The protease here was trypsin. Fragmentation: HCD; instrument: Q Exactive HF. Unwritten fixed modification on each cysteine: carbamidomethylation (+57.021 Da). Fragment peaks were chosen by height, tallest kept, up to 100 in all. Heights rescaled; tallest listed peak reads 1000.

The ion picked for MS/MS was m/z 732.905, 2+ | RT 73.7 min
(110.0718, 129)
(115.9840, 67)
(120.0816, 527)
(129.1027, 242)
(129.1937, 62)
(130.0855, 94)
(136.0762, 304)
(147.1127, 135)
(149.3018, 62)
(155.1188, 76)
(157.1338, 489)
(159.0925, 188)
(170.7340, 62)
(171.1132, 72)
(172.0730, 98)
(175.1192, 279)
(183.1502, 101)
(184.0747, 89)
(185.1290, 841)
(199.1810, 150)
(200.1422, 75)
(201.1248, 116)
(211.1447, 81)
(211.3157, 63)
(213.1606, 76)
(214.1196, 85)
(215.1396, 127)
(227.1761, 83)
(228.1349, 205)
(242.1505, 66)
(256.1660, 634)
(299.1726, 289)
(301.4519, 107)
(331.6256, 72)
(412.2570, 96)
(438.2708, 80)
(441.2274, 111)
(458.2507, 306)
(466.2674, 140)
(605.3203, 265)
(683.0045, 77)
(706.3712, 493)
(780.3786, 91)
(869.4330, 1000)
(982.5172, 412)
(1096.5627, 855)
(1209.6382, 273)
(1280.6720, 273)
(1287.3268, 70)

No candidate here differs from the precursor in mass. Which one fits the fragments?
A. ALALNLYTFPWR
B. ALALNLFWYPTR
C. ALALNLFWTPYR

Candidate A: ALALNLYTFPWR. Matched b and y ions: 11 for A, 9 for B and 9 for C.

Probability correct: 99%
Fragment annotation: 869.4330 is y6, 1096.5627 is y8, 185.1290 is b2, 256.1660 is b3, 120.0816 is imm(F), 706.3712 is y5, 157.1338 is a2, 982.5172 is y7, 458.2507 is y3, 136.0762 is imm(Y), 299.1726 is internal ALN, 175.1192 is y1, 1280.6720 is y10, 1209.6382 is y9, 605.3203 is y4, 228.1349 is internal LN, 159.0925 is imm(W), 466.2674 is b5-NH3, 441.2274 is y3-NH3, 412.2570 is internal LALN